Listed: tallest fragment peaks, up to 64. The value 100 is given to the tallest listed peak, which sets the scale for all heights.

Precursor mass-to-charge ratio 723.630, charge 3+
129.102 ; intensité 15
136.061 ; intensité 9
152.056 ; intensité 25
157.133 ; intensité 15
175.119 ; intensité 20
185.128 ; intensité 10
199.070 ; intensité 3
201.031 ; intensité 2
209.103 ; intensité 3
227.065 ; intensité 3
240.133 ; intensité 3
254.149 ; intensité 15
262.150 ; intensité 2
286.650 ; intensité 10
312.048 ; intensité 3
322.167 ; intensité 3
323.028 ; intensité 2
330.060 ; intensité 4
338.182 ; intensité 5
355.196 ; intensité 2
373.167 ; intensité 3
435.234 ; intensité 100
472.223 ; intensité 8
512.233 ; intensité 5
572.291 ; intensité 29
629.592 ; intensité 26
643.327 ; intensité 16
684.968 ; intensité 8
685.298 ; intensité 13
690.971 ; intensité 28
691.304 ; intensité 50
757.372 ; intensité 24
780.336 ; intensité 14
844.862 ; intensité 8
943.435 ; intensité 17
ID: ALS(ph)EEKDEEDGENAHPYR
Confidence: very strong
Chemical formula: C86H130N25O39P
Protein: SAM domain-containing protein SAMSN-1 (SAMSN1, Q9NSI8)
Observed mass: 2167.868 Da
Residues whose order the peaks leave open: A1-L2, S3-E4, K6-D10, G11-E12
Peaks accounted for: y1 at 175.119 | y2 at 338.182 | y3 at 435.234 | y4 at 572.291 | y4^2 at 286.650 | y5 at 643.327 | y5^2 at 322.167 | y6 at 757.372 | y8 at 943.435 | y8^2 at 472.223 | y13^2 at 780.336 | y14^2 at 844.862 | b2 at 185.128 | b3-H3PO4 at 254.149 | b5-H3PO4 at 512.233 | a2 at 157.133 | parent-H3PO4^3 at 690.971 | AH internal at 209.103 | parent-H3PO4^3 isotope at 691.304

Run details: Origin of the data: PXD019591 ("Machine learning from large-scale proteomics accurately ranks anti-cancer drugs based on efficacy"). Taxonomy: Homo sapiens. enzyme=trypsin. Acquisition instrument: Q Exactive Plus.